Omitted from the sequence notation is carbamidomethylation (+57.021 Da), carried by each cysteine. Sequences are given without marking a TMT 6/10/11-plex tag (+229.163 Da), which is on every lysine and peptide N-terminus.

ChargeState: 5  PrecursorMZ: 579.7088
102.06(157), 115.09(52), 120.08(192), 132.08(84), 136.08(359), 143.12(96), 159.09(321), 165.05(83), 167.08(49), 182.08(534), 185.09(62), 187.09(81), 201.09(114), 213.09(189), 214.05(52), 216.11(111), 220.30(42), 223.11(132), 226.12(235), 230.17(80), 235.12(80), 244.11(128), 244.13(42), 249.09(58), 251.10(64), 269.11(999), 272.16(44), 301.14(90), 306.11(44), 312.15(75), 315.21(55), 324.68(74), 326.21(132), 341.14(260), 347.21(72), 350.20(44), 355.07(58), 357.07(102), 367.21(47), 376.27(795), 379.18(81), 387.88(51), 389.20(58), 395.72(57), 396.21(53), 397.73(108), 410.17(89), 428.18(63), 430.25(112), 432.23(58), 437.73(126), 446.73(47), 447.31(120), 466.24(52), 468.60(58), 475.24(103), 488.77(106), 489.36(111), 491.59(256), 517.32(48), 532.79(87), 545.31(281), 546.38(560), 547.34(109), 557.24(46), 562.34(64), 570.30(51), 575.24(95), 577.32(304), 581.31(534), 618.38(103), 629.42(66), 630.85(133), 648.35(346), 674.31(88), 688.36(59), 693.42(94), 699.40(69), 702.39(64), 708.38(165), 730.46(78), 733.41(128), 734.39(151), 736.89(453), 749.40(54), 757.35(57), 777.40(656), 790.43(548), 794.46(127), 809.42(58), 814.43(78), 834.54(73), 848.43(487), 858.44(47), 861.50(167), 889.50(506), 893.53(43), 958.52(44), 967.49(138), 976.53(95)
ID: DSIYTTGLVGWPDVPHIDHDAK 99%
Mods: only the fixed ones; Chemical formula: C126[13C]8H202N30[15N]2O39; Error: +2.1 ppm; Explained intensity: 29%; Neutral mass: 2893.508 Da; Residues whose order the peaks leave open: D1-S2, T6-G7, L8-V9, G10-W11, H16-I17
Labelled peaks:
mz,ion
136.08,imm Y
159.09,imm W
230.17,whole tag
272.16,TGL internal
312.15,PDV internal
350.20,y4^2
376.27,y1
387.88,y8^3
432.23,b2
447.31,y2
491.59,y11^3
517.32,a3
532.79,y7^2
545.31,b3
562.34,y3
581.31,y8^2
630.85,y9^2
688.36,y10^2
699.40,y4
708.38,b4
736.89,y11^2
809.42,b5
814.43,y5
858.44,y13^2
967.49,b7
Likely co-fragmented peptide: EAFAEAPQDSFVTM[+15.9949]GIK (4+), giving b2 430.25, y2 489.36, y3 546.38, b3 577.32, b4 648.35, y4 693.42, b5 777.40, y5 794.46, b6 848.43, y6 893.53

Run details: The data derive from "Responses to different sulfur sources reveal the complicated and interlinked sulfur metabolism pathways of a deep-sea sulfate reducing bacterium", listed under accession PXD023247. Sample origin: Oceanidesulfovibrio marinus. Conditions of this sample: run type: fraction series; strain: CS1; material: cells. Proteins were cut into peptides with trypsin. Measured on Q Exactive Plus (HCD).